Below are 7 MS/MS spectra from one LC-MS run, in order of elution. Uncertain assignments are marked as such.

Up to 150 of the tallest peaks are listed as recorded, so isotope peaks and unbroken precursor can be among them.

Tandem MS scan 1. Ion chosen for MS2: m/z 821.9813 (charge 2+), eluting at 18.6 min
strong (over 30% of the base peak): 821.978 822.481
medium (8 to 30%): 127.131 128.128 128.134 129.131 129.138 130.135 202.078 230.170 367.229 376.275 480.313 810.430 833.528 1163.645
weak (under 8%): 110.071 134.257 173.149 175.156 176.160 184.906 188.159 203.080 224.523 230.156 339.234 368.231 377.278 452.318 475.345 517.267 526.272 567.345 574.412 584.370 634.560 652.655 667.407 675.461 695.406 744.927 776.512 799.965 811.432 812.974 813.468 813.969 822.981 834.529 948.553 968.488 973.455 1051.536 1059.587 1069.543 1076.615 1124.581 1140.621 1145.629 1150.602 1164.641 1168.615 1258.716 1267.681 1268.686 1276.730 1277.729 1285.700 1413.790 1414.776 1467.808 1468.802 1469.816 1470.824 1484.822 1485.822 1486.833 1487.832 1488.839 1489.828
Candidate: (tmt)-HLSQN(deam)GTTVVK(tmt)
P(correct): 0.99
Error: +1.5 ppm
Explained intensity: 82%
Backbone bonds with an ion: 10 of 10
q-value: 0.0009
Ions assigned:
| m/z | ion |
|---|---|
| 110.071 | immonium H |
| 127.131 | tag reporter |
| 128.128 | tag reporter |
| 128.134 | tag reporter |
| 129.131 | tag reporter |
| 129.138 | tag reporter |
| 130.135 | tag reporter |
| 230.170 | whole tag |
| 339.234 | a1 |
| 367.229 | b1 |
| 368.231 | b1 iso1 |
| 376.275 | y1 |
| 377.278 | y1 iso1 |
| 452.318 | a2 |
| 475.345 | y2 |
| 480.313 | b2 |
| 526.272 | b8-H2O^2 |
| 567.345 | b3 |
| 574.412 | y3 |
| 667.407 | a4 |
| 675.461 | y4 |
| 695.406 | b4 |
| 776.512 | y5 |
| 810.430 | b5 |
| 811.432 | b5 iso1 |
| 812.974 | parent-H2O^2 |
| 821.978 | parent^2 |
| 822.481 | parent^2 iso1 |
| 822.981 | parent^2 iso2 |
| 833.528 | y6 |
| 834.529 | y6 iso1 |
| 948.553 | y7 |
| 1051.536 | b8-H2O |
| 1059.587 | y8-NH3 |
| 1069.543 | b8 |
| 1076.615 | y8 |
| 1140.621 | a9 |
| 1145.629 | y9-H2O |
| 1150.602 | b9-H2O |
| 1163.645 | y9 |
| 1164.641 | y9 iso1 |
| 1168.615 | b9 |
| 1258.716 | y10-H2O |
| 1267.681 | b10 |
| 1268.686 | b10 iso1 |
| 1276.730 | y10 |
| 1277.729 | y10 iso1 |

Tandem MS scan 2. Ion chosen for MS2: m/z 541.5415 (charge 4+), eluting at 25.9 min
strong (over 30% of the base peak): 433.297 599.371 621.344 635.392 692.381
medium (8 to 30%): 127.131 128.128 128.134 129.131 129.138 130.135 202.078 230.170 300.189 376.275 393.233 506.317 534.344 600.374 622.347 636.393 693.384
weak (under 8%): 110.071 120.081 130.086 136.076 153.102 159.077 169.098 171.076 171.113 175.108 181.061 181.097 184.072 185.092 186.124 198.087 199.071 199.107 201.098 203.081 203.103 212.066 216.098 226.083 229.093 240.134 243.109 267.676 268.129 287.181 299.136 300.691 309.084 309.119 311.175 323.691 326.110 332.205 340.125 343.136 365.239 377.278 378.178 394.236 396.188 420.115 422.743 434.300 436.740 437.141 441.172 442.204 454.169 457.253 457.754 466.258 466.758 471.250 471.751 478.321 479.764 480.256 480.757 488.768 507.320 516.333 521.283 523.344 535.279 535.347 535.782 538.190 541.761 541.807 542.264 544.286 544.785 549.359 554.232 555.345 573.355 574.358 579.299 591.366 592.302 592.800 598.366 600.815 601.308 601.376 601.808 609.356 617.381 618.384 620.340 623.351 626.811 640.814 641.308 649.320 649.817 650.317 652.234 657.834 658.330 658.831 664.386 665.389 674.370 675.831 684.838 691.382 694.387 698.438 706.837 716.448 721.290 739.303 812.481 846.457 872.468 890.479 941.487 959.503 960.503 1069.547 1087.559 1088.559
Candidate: (tmt)-YLDAPT(-h2o)SQNNNVTTGK(tmt)
P(correct): 0.45
Lower-ranked matches: (tmt)-YLDAPTS(-h2o)QNNNVTTGK(tmt) (prob. 0.40)
Ions assigned, assuming the first:
| m/z | ion |
|---|---|
| 127.131 | tag reporter |
| 128.128 | tag reporter |
| 128.134 | tag reporter |
| 129.131 | tag reporter |
| 129.138 | tag reporter |
| 130.135 | tag reporter |
| 136.076 | immonium Y |
| 153.102 | PT(-h2o)-CO internal |
| 159.077 | TG internal |
| 169.098 | AP internal |
| 171.076 | T(-h2o)S internal |
| 175.108 | TT-CO internal |
| 181.097 | PT(-h2o) internal |
| 185.092 | TT-H2O internal |
| 198.087 | SQ-H2O internal |
| 201.098 | NN-CO internal |
| 203.103 | TT internal |
| 216.098 | SQ internal |
| 229.093 | NN internal |
| 230.170 | whole tag |
| 243.109 | QN internal |
| 267.676 | y3^2 |
| 268.129 | PT(-h2o)S internal |
| 299.136 | T(-h2o)SQ internal |
| 343.136 | NNN internal |
| 365.239 | a1 |
| 376.275 | y1 |
| 377.278 | y1 iso1 |
| 393.233 | b1 |
| 394.236 | b1 iso1 |
| 396.188 | PT(-h2o)SQ internal |
| 433.297 | y2 |
| 434.300 | y2 iso1 |
| 442.204 | NNNV internal |
| 478.321 | a2 |
| 506.317 | b2 |
| 507.320 | b2 iso1 |
| 516.333 | y3-H2O |
| 534.344 | y3 |
| 535.347 | y3 iso1 |
| 617.381 | y4-H2O |
| 618.384 | y4-H2O iso1 |
| 621.344 | b3 |
| 622.347 | b3 iso1 |
| 623.351 | b3 iso2 |
| 635.392 | y4 |
| 636.393 | y4 iso1 |
| 664.386 | a4 |
| 665.389 | a4 iso1 |
| 674.370 | b4-H2O |
| 692.381 | b4 |
| 693.384 | b4 iso1 |
| 694.387 | b4 iso2 |
| 716.448 | y5-H2O |
| 872.468 | b6 |
| 941.487 | b7-H2O |
| 959.503 | b7 |
| 960.503 | b7 iso1 |
| 1069.547 | b8-H2O |
| 1087.559 | b8 |
| 1088.559 | b8 iso1 |

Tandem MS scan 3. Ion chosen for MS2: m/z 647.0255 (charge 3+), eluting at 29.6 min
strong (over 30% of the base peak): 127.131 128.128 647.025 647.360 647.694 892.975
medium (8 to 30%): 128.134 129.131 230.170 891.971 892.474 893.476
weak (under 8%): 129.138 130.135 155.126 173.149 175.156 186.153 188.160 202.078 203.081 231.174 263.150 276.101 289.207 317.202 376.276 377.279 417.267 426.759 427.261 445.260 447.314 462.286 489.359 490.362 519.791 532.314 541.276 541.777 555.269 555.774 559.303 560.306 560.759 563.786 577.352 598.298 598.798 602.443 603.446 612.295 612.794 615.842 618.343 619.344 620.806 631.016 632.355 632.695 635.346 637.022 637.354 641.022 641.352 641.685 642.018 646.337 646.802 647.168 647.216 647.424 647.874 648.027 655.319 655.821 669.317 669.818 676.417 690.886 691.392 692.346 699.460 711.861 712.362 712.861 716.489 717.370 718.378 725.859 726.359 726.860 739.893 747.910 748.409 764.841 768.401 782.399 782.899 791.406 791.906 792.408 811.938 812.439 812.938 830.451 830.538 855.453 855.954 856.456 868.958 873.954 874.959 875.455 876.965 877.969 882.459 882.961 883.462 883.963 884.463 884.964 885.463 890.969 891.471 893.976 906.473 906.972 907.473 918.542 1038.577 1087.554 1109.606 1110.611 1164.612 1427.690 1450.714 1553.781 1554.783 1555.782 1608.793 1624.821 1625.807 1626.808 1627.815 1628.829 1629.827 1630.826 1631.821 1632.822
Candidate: (tmt)-SQNSALAGENNLLK(tmt) and a sodium ion in place of a proton (+21.982 Da), position not fixed by the fragments
P(correct): 0.90
Ions assigned:
| m/z | ion |
|---|---|
| 127.131 | tag reporter |
| 128.128 | tag reporter |
| 128.134 | tag reporter |
| 129.131 | tag reporter |
| 129.138 | tag reporter |
| 130.135 | tag reporter |
| 230.170 | whole tag |
| 231.174 | whole tag iso1 |
| 289.207 | a1 |
| 317.202 | b1 |
| 376.276 | y1 |
| 377.279 | y1 iso1 |
| 417.267 | a2 |
| 445.260 | b2 |
| 489.359 | y2 |
| 490.362 | y2 iso1 |
| 519.791 | y7^2 |
| 559.303 | b3 |
| 602.443 | y3 |
| 603.446 | y3 iso1 |
| 641.022 | parent-H2O^3 |
| 641.352 | parent-NH3^3 |
| 641.685 | parent-NH3^3 iso1 |
| 642.018 | parent-NH3^3 iso2 |
| 647.025 | parent^3 |
| 647.360 | parent^3 iso1 |
| 647.694 | parent^3 iso2 |
| 648.027 | parent^3 iso3 |
| 690.886 | y11^2 |
| 691.392 | y11^2 iso1 |
| 699.460 | y4-NH3 |
| 716.489 | y4 |
| 717.370 | b5 |
| 718.378 | b5 iso1 |
| 747.910 | y12^2 |
| 748.409 | y12^2 iso1 |
| 811.938 | y13^2 |
| 812.439 | y13^2 iso1 |
| 812.938 | y13^2 iso2 |
| 830.451 | b6 |
| 830.538 | y5 |
| 1038.577 | y7 |
| 1109.606 | y8 |
| 1110.611 | y8 iso1 |
| 1450.714 | b12 |

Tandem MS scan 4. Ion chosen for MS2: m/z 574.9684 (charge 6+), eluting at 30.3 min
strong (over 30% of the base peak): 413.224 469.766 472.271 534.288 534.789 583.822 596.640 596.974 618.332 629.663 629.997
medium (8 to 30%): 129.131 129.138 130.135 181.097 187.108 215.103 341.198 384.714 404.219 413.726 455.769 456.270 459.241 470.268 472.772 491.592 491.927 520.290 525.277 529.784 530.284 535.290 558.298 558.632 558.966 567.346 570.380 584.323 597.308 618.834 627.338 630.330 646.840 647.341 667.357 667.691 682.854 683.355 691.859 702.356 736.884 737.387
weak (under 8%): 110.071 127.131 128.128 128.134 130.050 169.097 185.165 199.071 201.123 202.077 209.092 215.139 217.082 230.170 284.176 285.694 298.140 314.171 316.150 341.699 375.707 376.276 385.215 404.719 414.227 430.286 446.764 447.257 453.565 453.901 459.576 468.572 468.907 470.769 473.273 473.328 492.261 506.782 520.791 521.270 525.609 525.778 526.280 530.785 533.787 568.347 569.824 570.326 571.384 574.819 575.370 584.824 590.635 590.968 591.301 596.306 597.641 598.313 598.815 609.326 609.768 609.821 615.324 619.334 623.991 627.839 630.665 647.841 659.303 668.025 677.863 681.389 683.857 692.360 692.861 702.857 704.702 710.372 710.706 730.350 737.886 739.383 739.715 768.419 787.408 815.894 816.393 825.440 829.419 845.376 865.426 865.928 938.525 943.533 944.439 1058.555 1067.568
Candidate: (tmt)-SIHNSGIEVSEIIDVTPMPHN(deam)GC(cam)RPPK(tmt) picked at isotope +1
P(correct): 0.90
Explained intensity: 54%
Backbone bonds with an ion: 16 of 26
Ions assigned:
| m/z | ion |
|---|---|
| 110.071 | immonium H |
| 127.131 | tag reporter |
| 128.128 | tag reporter |
| 128.134 | tag reporter |
| 129.131 | tag reporter |
| 129.138 | tag reporter |
| 130.135 | tag reporter |
| 169.097 | VS-H2O internal |
| 187.108 | VS internal |
| 199.071 | SE-H2O internal |
| 201.123 | VT internal |
| 215.103 | DV internal |
| 217.082 | SE internal |
| 230.170 | whole tag |
| 284.176 | b3^2 |
| 285.694 | y3^2 |
| 298.140 | EVS-H2O internal |
| 316.150 | EVS internal |
| 341.198 | b4^2 |
| 341.699 | b4^2 iso1 |
| 375.707 | b5-H2O^2 |
| 376.276 | y1 |
| 384.714 | b5^2 |
| 385.215 | b5^2 iso1 |
| 404.219 | b6-H2O^2 |
| 404.719 | b6-H2O^2 iso1 |
| 413.224 | b6^2 |
| 413.726 | b6^2 iso1 |
| 414.227 | b6^2 iso2 |
| 430.286 | b2 |
| 469.766 | b7^2 |
| 470.268 | b7^2 iso1 |
| 470.769 | b7^2 iso2 |
| 472.271 | y6^2 |
| 472.772 | y6^2 iso1 |
| 473.273 | y6^2 iso2 |
| 473.328 | y2 |
| 521.270 | y7-NH3^2 |
| 525.277 | b8-H2O^2 |
| 525.778 | b8-H2O^2 iso1 |
| 526.280 | b8-H2O^2 iso2 |
| 529.784 | y7^2 |
| 530.284 | y7^2 iso1 |
| 530.785 | y7^2 iso2 |
| 534.288 | b8^2 |
| 534.789 | b8^2 iso1 |
| 535.290 | b8^2 iso2 |
| 567.346 | b3 |
| 568.347 | b3 iso1 |
| 570.380 | y3 |
| 571.384 | y3 iso1 |
| 583.822 | b9^2 |
| 584.323 | b9^2 iso1 |
| 584.824 | b9^2 iso2 |
| 618.332 | b10-H2O^2 |
| 618.834 | b10-H2O^2 iso1 |
| 619.334 | b10-H2O^2 iso2 |
| 627.338 | b10^2 |
| 627.839 | b10^2 iso1 |
| 646.840 | y9^2 |
| 647.341 | y9^2 iso1 |
| 647.841 | y9^2 iso2 |
| 681.389 | b4 |
| 682.854 | b11-H2O^2 |
| 683.355 | b11-H2O^2 iso1 |
| 683.857 | b11-H2O^2 iso2 |
| 691.859 | b11^2 |
| 692.360 | b11^2 iso1 |
| 692.861 | b11^2 iso2 |
| 768.419 | b5 |
| 825.440 | b6 |
| 938.525 | b7 |
| 943.533 | y6 |
| 1058.555 | y7 |
| 1067.568 | b8 |

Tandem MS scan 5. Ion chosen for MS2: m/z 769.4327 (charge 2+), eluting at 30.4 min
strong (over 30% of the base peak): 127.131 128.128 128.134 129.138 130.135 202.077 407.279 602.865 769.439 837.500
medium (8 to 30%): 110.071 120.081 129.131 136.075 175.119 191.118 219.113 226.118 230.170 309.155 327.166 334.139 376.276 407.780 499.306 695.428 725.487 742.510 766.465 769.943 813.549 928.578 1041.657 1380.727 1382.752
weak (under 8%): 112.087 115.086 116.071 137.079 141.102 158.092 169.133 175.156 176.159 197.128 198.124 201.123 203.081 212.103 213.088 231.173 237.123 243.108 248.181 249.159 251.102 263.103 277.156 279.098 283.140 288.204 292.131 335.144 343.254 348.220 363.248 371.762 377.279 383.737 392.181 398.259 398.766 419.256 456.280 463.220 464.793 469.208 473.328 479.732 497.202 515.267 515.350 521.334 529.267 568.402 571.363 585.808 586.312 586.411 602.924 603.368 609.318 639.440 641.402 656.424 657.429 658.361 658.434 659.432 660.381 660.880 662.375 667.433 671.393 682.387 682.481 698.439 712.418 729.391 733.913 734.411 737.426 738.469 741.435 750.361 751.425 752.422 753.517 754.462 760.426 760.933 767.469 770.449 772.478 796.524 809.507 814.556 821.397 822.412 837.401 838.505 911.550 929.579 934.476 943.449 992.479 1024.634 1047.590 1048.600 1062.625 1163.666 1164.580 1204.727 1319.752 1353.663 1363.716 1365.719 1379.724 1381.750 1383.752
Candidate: AFDYLDAPIK(tmt)R
P(correct): 0.99
Error: +0.3 ppm
Explained intensity: 55%
Backbone bonds with an ion: 8 of 10
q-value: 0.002
Ions assigned:
| m/z | ion |
|---|---|
| 112.087 | immonium R-NH3 |
| 120.081 | immonium F |
| 127.131 | tag reporter |
| 128.128 | tag reporter |
| 128.134 | tag reporter |
| 129.131 | tag reporter |
| 129.138 | tag reporter |
| 130.135 | tag reporter |
| 136.075 | immonium Y |
| 137.079 | immonium Y iso1 |
| 158.092 | y1-NH3 |
| 175.119 | y1 |
| 191.118 | a2 |
| 219.113 | b2 |
| 230.170 | whole tag |
| 231.173 | whole tag iso1 |
| 249.159 | YL-CO internal |
| 251.102 | DY-CO internal |
| 263.103 | FD internal |
| 277.156 | YL internal |
| 279.098 | DY internal |
| 334.139 | b3 |
| 335.144 | b3 iso1 |
| 392.181 | DYL internal |
| 398.766 | y5-NH3^2 |
| 407.279 | y5^2 |
| 407.780 | y5^2 iso1 |
| 456.280 | y6-NH3^2 |
| 463.220 | YLDA internal |
| 464.793 | y6^2 |
| 469.208 | a4 |
| 497.202 | b4 |
| 515.350 | y2-NH3 |
| 521.334 | y7^2 |
| 568.402 | PIK(tmt) internal |
| 602.865 | y8^2 |
| 603.368 | y8^2 iso1 |
| 639.440 | APIK(tmt) internal |
| 660.381 | y9^2 |
| 660.880 | y9^2 iso1 |
| 725.487 | y4-NH3 |
| 733.913 | y10^2 |
| 734.411 | y10^2 iso1 |
| 742.510 | y4 |
| 760.426 | parent-H2O^2 |
| 760.933 | parent-H2O^2 iso1 |
| 796.524 | y5-NH3 |
| 813.549 | y5 |
| 814.556 | y5 iso1 |
| 911.550 | y6-NH3 |
| 928.578 | y6 |
| 929.579 | y6 iso1 |
| 1024.634 | y7-NH3 |
| 1041.657 | y7 |
| 1204.727 | y8 |
| 1319.752 | y9 |

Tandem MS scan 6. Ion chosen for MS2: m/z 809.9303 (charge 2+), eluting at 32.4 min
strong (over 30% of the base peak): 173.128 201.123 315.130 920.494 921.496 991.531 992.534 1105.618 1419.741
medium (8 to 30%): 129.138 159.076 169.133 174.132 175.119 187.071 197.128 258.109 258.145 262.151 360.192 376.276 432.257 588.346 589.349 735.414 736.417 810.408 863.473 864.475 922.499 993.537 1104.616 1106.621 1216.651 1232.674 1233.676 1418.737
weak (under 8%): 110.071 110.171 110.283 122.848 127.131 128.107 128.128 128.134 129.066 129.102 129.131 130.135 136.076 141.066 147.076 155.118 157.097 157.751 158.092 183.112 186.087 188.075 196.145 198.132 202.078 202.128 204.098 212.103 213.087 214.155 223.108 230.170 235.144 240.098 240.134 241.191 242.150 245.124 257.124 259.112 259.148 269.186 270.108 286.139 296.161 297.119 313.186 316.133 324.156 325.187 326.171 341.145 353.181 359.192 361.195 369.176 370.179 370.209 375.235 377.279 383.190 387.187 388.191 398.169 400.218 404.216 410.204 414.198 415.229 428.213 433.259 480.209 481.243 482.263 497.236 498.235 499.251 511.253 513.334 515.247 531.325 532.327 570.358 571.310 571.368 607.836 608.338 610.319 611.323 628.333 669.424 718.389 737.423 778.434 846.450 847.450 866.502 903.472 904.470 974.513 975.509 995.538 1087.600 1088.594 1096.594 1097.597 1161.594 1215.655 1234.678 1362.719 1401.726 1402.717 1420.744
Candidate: TVGEQLAGQFGVGLSR
P(correct): 0.99
Error: -0.9 ppm
Explained intensity: 56%
Backbone bonds with an ion: 14 of 15
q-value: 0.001
Ions assigned:
| m/z | ion |
|---|---|
| 127.131 | tag reporter |
| 128.128 | tag reporter |
| 128.134 | tag reporter |
| 129.066 | AG internal |
| 129.102 | VG-CO internal |
| 129.131 | tag reporter |
| 129.138 | tag reporter |
| 130.135 | tag reporter |
| 157.097 | VG internal |
| 158.092 | y1-NH3 |
| 159.076 | GE-CO internal |
| 173.128 | a2 |
| 174.132 | a2 iso1 |
| 175.119 | y1 |
| 183.112 | b2-H2O |
| 186.087 | GQ internal |
| 187.071 | GE internal |
| 188.075 | GE internal iso1 |
| 201.123 | b2 |
| 202.128 | b2 iso1 |
| 214.155 | QL-CO internal |
| 240.098 | EQ-H2O internal |
| 240.134 | b3-H2O |
| 242.150 | QL internal |
| 245.124 | y2-NH3 |
| 257.124 | AGQ internal |
| 258.109 | EQ internal |
| 258.145 | b3 |
| 259.112 | EQ internal iso1 |
| 259.148 | b3 iso1 |
| 262.151 | y2 |
| 286.139 | VGE internal |
| 297.119 | GEQ-H2O internal |
| 313.186 | QLA internal |
| 315.130 | GEQ internal |
| 316.133 | GEQ internal iso1 |
| 359.192 | a4 |
| 369.176 | b4-H2O |
| 370.179 | b4-H2O iso1 |
| 370.209 | QLAG internal |
| 375.235 | y3 |
| 387.187 | b4 |
| 388.191 | b4 iso1 |
| 414.198 | VGEQ internal |
| 415.229 | y4-NH3 |
| 428.213 | GEQL internal |
| 432.257 | y4 |
| 433.259 | y4 iso1 |
| 497.236 | b5-H2O |
| 498.235 | b5-H2O iso1 |
| 515.247 | b5 |
| 531.325 | y5 |
| 532.327 | y5 iso1 |
| 588.346 | y6 |
| 589.349 | y6 iso1 |
| 607.836 | y12-H2O^2 |
| 610.319 | b6-H2O |
| 611.323 | b6-H2O iso1 |
| 628.333 | b6 |
| 718.389 | y7-NH3 |
| 735.414 | y7 |
| 846.450 | y8-NH3 |
| 847.450 | y8-NH3 iso1 |
| 863.473 | y8 |
| 864.475 | y8 iso1 |
| 903.472 | y9-NH3 |
| 904.470 | y9-NH3 iso1 |
| 920.494 | y9 |
| 974.513 | y10-NH3 |
| 975.509 | y10-NH3 iso1 |
| 991.531 | y10 |
| 1104.616 | y11 |
| 1215.655 | y12-NH3 |
| 1232.674 | y12 |
| 1418.737 | y14 |

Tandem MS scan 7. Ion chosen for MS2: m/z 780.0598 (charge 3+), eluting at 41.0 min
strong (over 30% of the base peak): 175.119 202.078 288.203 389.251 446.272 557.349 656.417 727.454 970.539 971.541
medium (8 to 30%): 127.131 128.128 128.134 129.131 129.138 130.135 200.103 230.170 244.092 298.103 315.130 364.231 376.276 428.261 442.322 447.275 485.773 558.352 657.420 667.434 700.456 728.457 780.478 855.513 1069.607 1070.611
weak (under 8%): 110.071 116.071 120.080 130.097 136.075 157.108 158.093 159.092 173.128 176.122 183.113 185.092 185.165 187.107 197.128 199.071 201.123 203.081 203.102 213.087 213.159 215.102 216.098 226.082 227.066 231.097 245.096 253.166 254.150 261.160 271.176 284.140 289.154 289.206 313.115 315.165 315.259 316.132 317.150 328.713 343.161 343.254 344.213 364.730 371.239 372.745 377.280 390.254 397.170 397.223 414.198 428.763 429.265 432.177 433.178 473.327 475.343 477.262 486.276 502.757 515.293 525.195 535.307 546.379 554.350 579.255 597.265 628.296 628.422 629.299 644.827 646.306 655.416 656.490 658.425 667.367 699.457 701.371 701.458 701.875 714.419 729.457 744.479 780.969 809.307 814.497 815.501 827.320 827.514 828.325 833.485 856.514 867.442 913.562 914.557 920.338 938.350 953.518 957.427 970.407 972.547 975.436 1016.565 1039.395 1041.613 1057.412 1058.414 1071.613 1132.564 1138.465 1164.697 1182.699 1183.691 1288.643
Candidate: (tmt)-LVDVAQDVIVTEDDC(triox)GTLR
P(correct): 0.90
Error: +0.1 ppm
Explained intensity: 74%
Backbone bonds with an ion: 16 of 18
Ions assigned:
| m/z | ion |
|---|---|
| 127.131 | tag reporter |
| 128.128 | tag reporter |
| 128.134 | tag reporter |
| 129.131 | tag reporter |
| 129.138 | tag reporter |
| 130.135 | tag reporter |
| 157.108 | y1-H2O |
| 158.093 | y1-NH3 |
| 173.128 | VT-CO internal |
| 175.119 | y1 |
| 176.122 | y1 iso1 |
| 183.113 | VT-H2O internal |
| 185.165 | VI-CO internal |
| 187.107 | VD-CO internal |
| 200.103 | AQ internal |
| 201.123 | VT internal |
| 203.102 | TE-CO internal |
| 213.087 | TE-H2O internal |
| 213.159 | VI internal |
| 215.102 | VD internal |
| 216.098 | QD-CO internal |
| 230.170 | whole tag |
| 231.097 | TE internal |
| 244.092 | QD internal |
| 245.096 | QD internal iso1 |
| 271.176 | y2-NH3 |
| 288.203 | y2 |
| 289.206 | y2 iso1 |
| 315.130 | AQD internal |
| 315.259 | a1 |
| 316.132 | AQD internal iso1 |
| 343.161 | QDV internal |
| 343.254 | b1 |
| 371.239 | y3-H2O |
| 389.251 | y3 |
| 390.254 | y3 iso1 |
| 414.198 | DVAQ internal |
| 428.261 | y4-H2O |
| 429.265 | y4-H2O iso1 |
| 442.322 | b2 |
| 446.272 | y4 |
| 447.275 | y4 iso1 |
| 557.349 | b3 |
| 558.352 | b3 iso1 |
| 579.255 | y5-H2O |
| 597.265 | y5 |
| 628.422 | a4 |
| 656.417 | b4 |
| 657.420 | b4 iso1 |
| 658.425 | b4 iso2 |
| 699.457 | a5 |
| 727.454 | b5 |
| 728.457 | b5 iso1 |
| 729.457 | b5 iso2 |
| 809.307 | y7-H2O |
| 827.320 | y7 |
| 827.514 | a6 |
| 828.325 | y7 iso1 |
| 855.513 | b6 |
| 856.514 | b6 iso1 |
| 938.350 | y8-H2O |
| 953.518 | b7-NH3 |
| 970.539 | b7 |
| 971.541 | b7 iso1 |
| 972.547 | b7 iso2 |
| 1039.395 | y9-H2O |
| 1041.613 | a8 |
| 1057.412 | y9 |
| 1058.414 | y9 iso1 |
| 1069.607 | b8 |
| 1070.611 | b8 iso1 |
| 1071.613 | b8 iso2 |
| 1138.465 | y10-H2O |
| 1182.699 | b9 |

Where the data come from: The sample is from Chryseobacterium sp. P567. The sample: strain: WX1; material: cells; time: 24 h; medium: doxycycline degradation medium. The peptides come from proteins digested with trypsin. MS2 spectra: HCD, acquired on Orbitrap Exploris 480.